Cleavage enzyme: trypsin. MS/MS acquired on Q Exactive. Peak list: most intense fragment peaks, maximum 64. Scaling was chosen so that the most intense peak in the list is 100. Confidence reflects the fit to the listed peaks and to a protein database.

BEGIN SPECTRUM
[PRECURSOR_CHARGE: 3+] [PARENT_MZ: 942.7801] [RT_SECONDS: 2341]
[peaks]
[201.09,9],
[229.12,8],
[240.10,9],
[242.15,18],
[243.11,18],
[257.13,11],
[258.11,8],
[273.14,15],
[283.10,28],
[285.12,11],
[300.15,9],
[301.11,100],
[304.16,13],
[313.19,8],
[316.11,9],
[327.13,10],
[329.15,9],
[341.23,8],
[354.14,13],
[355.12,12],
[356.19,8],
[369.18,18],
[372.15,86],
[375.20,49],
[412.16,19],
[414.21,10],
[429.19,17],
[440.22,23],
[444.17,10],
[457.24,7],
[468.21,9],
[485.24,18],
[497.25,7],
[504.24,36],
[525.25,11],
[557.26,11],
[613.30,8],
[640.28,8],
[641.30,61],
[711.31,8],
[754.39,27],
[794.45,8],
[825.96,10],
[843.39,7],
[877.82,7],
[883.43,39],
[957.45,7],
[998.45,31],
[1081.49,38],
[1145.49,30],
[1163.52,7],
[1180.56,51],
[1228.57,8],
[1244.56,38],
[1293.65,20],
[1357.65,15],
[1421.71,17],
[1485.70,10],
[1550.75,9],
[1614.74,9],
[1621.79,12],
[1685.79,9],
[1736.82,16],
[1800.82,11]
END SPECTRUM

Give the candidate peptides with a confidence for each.
* DGQALQNWLDAEQIVM(ox)DEIHEARE (90%)

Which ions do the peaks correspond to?
304.16: y2 | 375.20: y3 | 504.24: y4 | 641.30: y5 | 754.39: y6 | 883.43: y7 | 998.45: y8 | 1145.49: y9 | 1244.56: y10 | 1357.65: y11 | 1485.70: y12 | 1614.74: y13 | 1685.79: y14 | 843.39: y14(2+) | 1800.82: y15 | 957.45: y16(2+) | 301.11: b3 | 372.15: b4 | 485.24: b5 | 613.30: b6 | 1081.49: y9-CH4SO | 1180.56: y10-CH4SO | 1293.65: y11-CH4SO | 1421.71: y12-CH4SO | 1550.75: y13-CH4SO | 1621.79: y14-CH4SO | 1736.82: y15-CH4SO | 283.10: b3-H2O | 354.14: b4-H2O | 355.12: b4-NH3 | 468.21: b5-NH3 | 457.24: a5 | 201.09: AE internal | 229.12: LD internal | 240.10: EQ-H2O internal | 242.15: LQ internal | 243.11: QN internal | 257.13: GQA internal | 258.11: EQ internal | 300.15: LDA internal | 313.19: QAL internal | 316.11: DAE internal | 329.15: AEQ internal | 356.19: LQN internal | 414.21: NWL internal | 444.17: DAEQ internal

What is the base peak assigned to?
The ion at m/z 301.11 is b3, corresponding to the first 3 residues (DGQ), charge 1+.

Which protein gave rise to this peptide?
DUF2934 domain-containing protein (NITMOv2_3827, A0A0K2GGZ9), residues 47 to 70.